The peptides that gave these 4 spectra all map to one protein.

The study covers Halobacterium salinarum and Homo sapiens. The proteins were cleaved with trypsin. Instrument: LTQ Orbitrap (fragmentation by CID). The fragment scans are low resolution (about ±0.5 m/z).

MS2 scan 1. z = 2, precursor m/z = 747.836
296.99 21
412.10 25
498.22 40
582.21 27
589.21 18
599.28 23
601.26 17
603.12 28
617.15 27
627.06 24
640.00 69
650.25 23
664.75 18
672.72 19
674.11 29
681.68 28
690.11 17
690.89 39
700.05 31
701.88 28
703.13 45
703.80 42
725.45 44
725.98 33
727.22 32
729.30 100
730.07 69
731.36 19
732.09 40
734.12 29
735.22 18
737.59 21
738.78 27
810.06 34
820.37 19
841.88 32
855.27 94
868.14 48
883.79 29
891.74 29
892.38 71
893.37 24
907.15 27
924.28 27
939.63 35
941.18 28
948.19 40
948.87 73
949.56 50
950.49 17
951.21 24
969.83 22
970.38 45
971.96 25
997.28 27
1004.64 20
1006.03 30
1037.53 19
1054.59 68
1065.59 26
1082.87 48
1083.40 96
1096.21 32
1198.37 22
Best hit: GMPLVEDIDLDDY
Posterior probability: 99%
Labelled peaks:
296.99	y2
412.10	y3
498.22	b5
627.06	b6
640.00	y5
738.78	p-H2O^2+
855.27	b8
868.14	y7
970.38	b9
997.28	y8
1083.40	b10
1096.21	y9
1198.37	b11

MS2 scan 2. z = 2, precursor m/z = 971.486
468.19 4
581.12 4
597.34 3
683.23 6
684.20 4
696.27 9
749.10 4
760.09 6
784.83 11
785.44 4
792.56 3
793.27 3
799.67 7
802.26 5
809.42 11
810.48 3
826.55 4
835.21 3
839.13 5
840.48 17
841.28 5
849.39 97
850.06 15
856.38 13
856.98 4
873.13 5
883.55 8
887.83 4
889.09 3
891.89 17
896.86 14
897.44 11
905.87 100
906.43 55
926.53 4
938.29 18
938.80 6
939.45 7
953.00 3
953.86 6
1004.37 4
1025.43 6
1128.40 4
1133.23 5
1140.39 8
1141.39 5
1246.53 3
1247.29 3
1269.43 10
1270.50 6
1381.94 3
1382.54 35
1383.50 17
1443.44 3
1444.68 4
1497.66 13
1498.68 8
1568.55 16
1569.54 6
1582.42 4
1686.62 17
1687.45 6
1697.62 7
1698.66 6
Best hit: VRPDIDLESDEIDAELL
Posterior probability: 99%
Labelled peaks:
468.19	b4
581.12	b5
696.27	b6
784.83	b14^2+
802.26	y7
809.42	b7
810.48	b7 M+1
840.48	b15-H2O^2+
849.39	b15^2+
896.86	b16-H2O^2+
905.87	b16^2+
938.29	b8
1004.37	y9
1025.43	b9
1140.39	b10
1141.39	b10 M+1
1246.53	y11
1269.43	b11
1270.50	b11 M+1
1382.54	b12
1383.50	b12 M+1
1497.66	b13
1498.68	b13 M+1
1568.55	b14
1569.54	b14 M+1
1686.62	y15
1687.45	y15 M+1
1697.62	b15
1698.66	b15 M+1

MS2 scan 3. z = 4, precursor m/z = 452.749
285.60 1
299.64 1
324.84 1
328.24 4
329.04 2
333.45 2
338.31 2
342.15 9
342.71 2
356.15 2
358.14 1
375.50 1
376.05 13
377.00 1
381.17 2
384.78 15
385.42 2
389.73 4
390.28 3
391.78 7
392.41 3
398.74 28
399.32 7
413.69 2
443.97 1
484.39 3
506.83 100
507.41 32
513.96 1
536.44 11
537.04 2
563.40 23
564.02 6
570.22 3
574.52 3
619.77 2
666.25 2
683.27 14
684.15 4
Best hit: SNRPDLIDDALLRPGR
Posterior probability: 99%
Labelled peaks:
342.15	b6^2+
376.05	y10^3+
391.78	y7^2+
398.74	b7^2+
506.83	y9^2+
536.44	y14^3+
563.40	y10^2+
570.22	b5
666.25	b6-NH3
683.27	b6
684.15	b6 M+1

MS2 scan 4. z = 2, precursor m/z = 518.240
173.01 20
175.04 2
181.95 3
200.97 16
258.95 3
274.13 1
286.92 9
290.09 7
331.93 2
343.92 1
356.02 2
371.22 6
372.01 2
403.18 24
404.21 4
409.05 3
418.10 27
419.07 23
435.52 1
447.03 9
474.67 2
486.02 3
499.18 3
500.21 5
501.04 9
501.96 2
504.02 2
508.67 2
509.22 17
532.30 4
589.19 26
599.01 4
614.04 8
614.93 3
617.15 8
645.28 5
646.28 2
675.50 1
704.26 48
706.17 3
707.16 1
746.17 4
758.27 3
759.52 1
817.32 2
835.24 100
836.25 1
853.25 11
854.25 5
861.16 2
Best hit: SLMDGLEDR
Posterior probability: 99%
Labelled peaks:
173.01	a2
175.04	y1
200.97	b2
290.09	y2
409.05	y7-H2O^2+
418.10	y7^2+
419.07	y3
447.03	b4
486.02	b5-H2O
504.02	b5
509.22	p-H2O^2+
532.30	y4
589.19	y5
617.15	b6
704.26	y6
746.17	b7
817.32	y7-H2O
835.24	y7
836.25	y7 M+1

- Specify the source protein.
  AAA-type ATPase (CDC48 subfamily) (cdc48b, Q9HPU1, Halobacterium salinarum).

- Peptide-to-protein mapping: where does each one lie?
  SLMDGLEDR (322-330), GMPLVEDIDLDDY (379-391), VRPDIDLESDEIDAELL (418-434), SNRPDLIDDALLRPGR (614-629).

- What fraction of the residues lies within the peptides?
  Covered residues: 55/759 (7%).